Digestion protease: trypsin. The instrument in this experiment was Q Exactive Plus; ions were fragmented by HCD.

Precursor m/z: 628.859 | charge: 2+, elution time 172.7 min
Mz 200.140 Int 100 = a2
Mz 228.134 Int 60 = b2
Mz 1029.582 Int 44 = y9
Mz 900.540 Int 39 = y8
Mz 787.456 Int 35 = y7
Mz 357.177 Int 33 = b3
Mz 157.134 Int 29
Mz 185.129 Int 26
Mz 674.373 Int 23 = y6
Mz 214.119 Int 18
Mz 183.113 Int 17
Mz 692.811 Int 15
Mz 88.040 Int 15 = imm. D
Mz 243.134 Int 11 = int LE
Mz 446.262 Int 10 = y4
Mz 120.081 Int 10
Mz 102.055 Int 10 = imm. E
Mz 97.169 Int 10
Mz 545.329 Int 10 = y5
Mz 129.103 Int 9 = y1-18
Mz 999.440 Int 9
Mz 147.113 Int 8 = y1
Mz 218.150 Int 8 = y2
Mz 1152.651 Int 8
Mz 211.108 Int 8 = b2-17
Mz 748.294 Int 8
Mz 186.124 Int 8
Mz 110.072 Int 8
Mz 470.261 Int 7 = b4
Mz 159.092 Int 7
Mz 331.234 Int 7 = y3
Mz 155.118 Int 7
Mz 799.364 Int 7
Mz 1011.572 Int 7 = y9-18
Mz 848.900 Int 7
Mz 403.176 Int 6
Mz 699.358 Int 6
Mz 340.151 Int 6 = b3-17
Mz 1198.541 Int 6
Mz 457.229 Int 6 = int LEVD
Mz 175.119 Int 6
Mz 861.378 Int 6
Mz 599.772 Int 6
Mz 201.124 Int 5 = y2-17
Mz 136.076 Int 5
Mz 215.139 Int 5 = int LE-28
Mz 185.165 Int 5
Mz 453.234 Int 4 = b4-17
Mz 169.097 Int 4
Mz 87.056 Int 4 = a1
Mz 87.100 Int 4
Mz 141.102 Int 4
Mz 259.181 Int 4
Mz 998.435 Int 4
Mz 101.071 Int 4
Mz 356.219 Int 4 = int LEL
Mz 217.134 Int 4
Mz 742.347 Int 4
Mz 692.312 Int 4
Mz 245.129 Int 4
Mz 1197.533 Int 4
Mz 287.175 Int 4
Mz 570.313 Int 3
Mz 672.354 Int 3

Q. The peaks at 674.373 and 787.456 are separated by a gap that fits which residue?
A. The difference is 113.083, which corresponds to leucine or isoleucine (L/I), residue mass 113.084.

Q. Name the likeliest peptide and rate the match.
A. NLELLEVDIAK, probability 0.99
Likely also present: ALVNVWAQHLSEEC(nem)R (3+), giving 175.12: y1 | 185.13: b2 | 403.18: y2 | 748.29: y5 | 861.38: y6 | 998.44: y7 | 1197.53: y9